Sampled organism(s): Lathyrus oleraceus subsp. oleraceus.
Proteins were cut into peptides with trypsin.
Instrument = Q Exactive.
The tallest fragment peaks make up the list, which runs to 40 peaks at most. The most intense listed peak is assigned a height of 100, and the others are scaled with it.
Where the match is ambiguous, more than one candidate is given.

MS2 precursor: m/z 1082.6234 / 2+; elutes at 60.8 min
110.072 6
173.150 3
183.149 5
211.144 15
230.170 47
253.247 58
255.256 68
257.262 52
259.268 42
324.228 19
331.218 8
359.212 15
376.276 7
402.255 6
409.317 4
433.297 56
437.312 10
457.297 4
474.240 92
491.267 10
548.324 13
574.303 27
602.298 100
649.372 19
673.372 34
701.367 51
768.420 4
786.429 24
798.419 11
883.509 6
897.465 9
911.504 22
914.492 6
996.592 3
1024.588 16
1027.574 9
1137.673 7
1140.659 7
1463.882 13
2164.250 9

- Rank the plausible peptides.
  [TMT6plex]-EDQVPLIIIQHTDGK[TMT6plex] [very high]

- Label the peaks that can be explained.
  110.072 → immonium H
183.149 → internal PL-CO
211.144 → internal PL
230.170 → cleaved tag
324.228 → internal PLI
331.218 → a1+
359.212 → b1+
376.276 → y1+
433.297 → y2+
437.312 → internal PLII
474.240 → b2+
548.324 → y3+
574.303 → a3+
602.298 → b3+
649.372 → y4+
673.372 → a4+
701.367 → b4+
768.420 → y5-H2O+
786.429 → y5+
798.419 → b5+
883.509 → a6+
897.465 → y6-NH3+
911.504 → b6+
914.492 → y6+
996.592 → a7+
1024.588 → b7+
1027.574 → y7+
1137.673 → b8+
1140.659 → y8+
1463.882 → y11+
2164.250 → precursor+

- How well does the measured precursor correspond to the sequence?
  A theoretical m/z of 1082.6225 puts the error at +0.8 ppm.

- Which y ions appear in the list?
  y1, y2, y3, y4, y5, y6, y7, y8 and y11.

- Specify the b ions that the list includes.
  b1, b2, b3, b4, b5, b6, b7 and b8.